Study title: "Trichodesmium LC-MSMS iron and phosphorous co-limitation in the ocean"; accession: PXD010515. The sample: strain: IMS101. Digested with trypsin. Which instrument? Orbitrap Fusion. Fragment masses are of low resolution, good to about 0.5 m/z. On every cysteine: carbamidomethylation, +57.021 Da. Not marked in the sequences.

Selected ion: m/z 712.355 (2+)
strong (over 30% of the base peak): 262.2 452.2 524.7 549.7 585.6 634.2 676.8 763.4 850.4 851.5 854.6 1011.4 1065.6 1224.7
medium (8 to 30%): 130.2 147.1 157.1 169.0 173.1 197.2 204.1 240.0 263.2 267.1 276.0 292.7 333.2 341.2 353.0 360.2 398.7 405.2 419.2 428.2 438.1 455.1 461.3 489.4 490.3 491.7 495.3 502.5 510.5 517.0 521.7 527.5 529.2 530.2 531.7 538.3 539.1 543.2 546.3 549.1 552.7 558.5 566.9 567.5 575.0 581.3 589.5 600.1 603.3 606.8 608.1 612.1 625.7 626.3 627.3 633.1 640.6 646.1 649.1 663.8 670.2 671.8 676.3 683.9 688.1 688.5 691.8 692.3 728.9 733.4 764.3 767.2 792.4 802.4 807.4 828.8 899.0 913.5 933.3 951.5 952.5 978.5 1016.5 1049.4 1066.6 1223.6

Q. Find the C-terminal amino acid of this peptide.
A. R (arginine).

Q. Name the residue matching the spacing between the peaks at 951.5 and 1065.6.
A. The interval measures 114.1 and matches asparagine (N), residue mass 114.0.

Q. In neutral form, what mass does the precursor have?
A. A neutral mass of 1422.695 Da follows from (m/z − 1.00728) × 2.

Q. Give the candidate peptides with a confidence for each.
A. LSGTNTSSSVLDSR - very high

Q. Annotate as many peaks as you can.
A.
  262.2 y2
  490.3 y4
  589.5 y5
  676.3 y6
  763.4 y7
  850.4 y8
  951.5 y9
  1065.6 y10
  1223.6 y12
  341.2 b4-H2O
  173.1 a2
  546.3 a6
  764.3 y7 13C
  851.5 y8 13C
  1066.6 y10 13C

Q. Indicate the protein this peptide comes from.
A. DUF177 domain-containing protein (Tery_4712, Q10VP9), residues 142 to 155.

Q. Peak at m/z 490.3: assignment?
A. Ion: y4. m/z: 490.3. Corresponds to the last 4 residues (LDSR), charge 1+.

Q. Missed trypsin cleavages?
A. No.